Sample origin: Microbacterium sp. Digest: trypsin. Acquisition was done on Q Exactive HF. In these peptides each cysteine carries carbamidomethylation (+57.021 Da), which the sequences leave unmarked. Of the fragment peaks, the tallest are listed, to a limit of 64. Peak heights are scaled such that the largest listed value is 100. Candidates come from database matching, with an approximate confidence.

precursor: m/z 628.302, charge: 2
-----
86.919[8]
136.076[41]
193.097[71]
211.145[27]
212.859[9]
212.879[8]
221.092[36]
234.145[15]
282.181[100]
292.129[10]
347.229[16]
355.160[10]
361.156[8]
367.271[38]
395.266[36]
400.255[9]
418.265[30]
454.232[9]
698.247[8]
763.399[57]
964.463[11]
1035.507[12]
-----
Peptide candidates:
#1 GYASNPADAVYK (confidence 0.90)
PTMs: none; Explained intensity: 45%; Bonds covered: 3 of 11; Measured neutral mass: 1254.589 Da; Order taken from the database: G1-Y2, S4-N5, P6-K12
Peak labels: 763.399 y7, 964.463 y9 +SN, 1035.507 y10 +A, 221.092 b2 +GY, 292.129 b3 +A, 193.097 a2, 355.160 int PADA, 454.232 int PADAV, 136.076 immonium Y